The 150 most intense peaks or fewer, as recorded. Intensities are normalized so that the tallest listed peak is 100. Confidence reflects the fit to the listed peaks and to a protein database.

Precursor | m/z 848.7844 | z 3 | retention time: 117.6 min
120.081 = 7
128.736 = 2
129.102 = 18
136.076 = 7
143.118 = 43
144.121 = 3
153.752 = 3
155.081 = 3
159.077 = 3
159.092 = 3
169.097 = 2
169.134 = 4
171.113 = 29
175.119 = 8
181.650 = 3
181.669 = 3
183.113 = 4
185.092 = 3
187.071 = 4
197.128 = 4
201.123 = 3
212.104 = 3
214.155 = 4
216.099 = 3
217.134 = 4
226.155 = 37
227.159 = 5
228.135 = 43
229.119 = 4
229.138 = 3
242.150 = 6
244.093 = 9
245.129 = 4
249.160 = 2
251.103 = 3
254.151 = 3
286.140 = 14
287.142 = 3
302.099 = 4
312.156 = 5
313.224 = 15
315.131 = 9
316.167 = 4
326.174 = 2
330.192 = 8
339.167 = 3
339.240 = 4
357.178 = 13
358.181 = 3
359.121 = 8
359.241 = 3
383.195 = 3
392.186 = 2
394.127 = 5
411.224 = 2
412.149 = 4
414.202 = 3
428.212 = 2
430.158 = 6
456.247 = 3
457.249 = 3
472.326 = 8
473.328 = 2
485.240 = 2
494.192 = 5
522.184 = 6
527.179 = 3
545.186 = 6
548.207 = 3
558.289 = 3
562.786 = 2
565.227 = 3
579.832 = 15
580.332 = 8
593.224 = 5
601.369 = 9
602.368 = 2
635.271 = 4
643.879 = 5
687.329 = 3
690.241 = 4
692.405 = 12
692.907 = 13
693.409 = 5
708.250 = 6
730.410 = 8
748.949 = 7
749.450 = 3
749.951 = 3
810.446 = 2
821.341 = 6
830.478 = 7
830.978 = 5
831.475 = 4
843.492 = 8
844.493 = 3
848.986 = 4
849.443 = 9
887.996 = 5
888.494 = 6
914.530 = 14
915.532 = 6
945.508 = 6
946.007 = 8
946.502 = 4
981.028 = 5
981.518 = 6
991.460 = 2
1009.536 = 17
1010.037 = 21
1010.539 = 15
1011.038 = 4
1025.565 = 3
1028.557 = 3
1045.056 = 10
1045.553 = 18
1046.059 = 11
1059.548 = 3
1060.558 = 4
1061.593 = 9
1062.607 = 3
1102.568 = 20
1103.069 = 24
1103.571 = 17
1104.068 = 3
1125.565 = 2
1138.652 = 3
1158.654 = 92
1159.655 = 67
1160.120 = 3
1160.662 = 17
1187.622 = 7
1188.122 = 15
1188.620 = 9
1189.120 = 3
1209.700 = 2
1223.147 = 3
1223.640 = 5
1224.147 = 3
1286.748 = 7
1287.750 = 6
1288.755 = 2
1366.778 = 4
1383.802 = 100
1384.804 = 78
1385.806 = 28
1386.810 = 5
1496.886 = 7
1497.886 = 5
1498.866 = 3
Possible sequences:
1) VAGLDAGADDYLPKPFALEELLAR | near certain
Modified residues: none
Molecular formula: C116H182N28O36
Calculated monoisotopic mass: 2543.3272 Da
Precursor error: +1.7 ppm
Bond coverage: 22 of 23
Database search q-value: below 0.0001
Stretches of unproven order: L22-A23
Interpreted peaks:
- y12, 1383.802
- y10, 1158.654
- y12 M+1, 1384.804
- y10 M+1, 1159.655
- b3, 228.135
- a2, 143.118
- int. PK, 226.155
- b2, 171.113
- y12 M+2, 1385.806
- y20++ M+1, 1103.069
- y18++ M+1, 1010.037
- y20++, 1102.568
- y19++ M+1, 1045.553
- y10 M+2, 1160.662
- y20++ M+2, 1103.571
- y18++, 1009.536
- y22++ M+1, 1188.122
- y18++ M+2, 1010.539
- y10++, 579.832
- y8, 914.530
- int. GLD, 286.140
- int. AGLD, 357.178
- y12++ M+1, 692.907
- y12++, 692.405
- y19++ M+2, 1046.059
- y19++, 1045.056
- int. DAGA, 315.131
- y9, 1061.593
- int. DAG, 244.093
- y22++ M+2, 1188.620
- y5, 601.369
- y6, 730.410
- y4, 472.326
- y1, 175.119
- y7, 843.492
- y16++ M+1, 946.007
- y10++ M+1, 580.332
- int. GADD, 359.121
- imm(Y), 136.076
- y11, 1286.748
- y13++, 748.949
- imm(F), 120.081
- y22++, 1187.622
- y13, 1496.886
- y14++, 830.478
- y8 M+1, 915.532
- y15++ M+1, 888.494
- int. AGL, 242.150
- y16++, 945.508
- y11 M+1, 1287.750
- y14++ M+1, 830.978
- y13 M+1, 1497.886
- int. DDY, 394.127
- y11++, 643.879
- y15++, 887.996
- y12 M+3, 1386.810
- y12++ M+2, 693.409
- y23++ M+1, 1223.640
- int. PK M+1, 227.159
- y17++, 981.028
- y16++ M+2, 946.502
- int. PF-CO, 217.134
- int. DA, 187.071
- int. LPK, 339.240
- y18++ M+3, 1011.038
- int. PF, 245.129
- y14++ M+2, 831.475
- int. ADD, 302.099
- y12-NH3, 1366.778
- int. LD, 229.119
- int. PFA, 316.167
- y20++ M+3, 1104.068
- b3 M+1, 229.138
- y13++ M+2, 749.951
- int. LD-CO, 201.123
- y22++ M+3, 1189.120
- y13++ M+1, 749.450
- b5, 456.247
- y3, 359.241
- int. DA-CO, 159.077
- y7 M+1, 844.493
- int. GLD M+1, 287.142
- y23++, 1223.147
- a2 M+1, 144.121
- y23++ M+2, 1224.147
- int. AGLD M+1, 358.181
- y5 M+1, 602.368
- int. DYL, 392.186
- y11 M+2, 1288.755
- y4 M+1, 473.328

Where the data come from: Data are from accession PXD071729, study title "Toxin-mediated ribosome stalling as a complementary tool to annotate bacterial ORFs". The sample was prepared from Mycobacterium tuberculosis H37Rv. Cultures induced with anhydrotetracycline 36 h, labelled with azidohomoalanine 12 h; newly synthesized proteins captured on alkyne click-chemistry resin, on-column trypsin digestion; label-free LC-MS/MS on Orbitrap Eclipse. Proteins were proteolysed with trypsin. Spectra from Orbitrap Eclipse.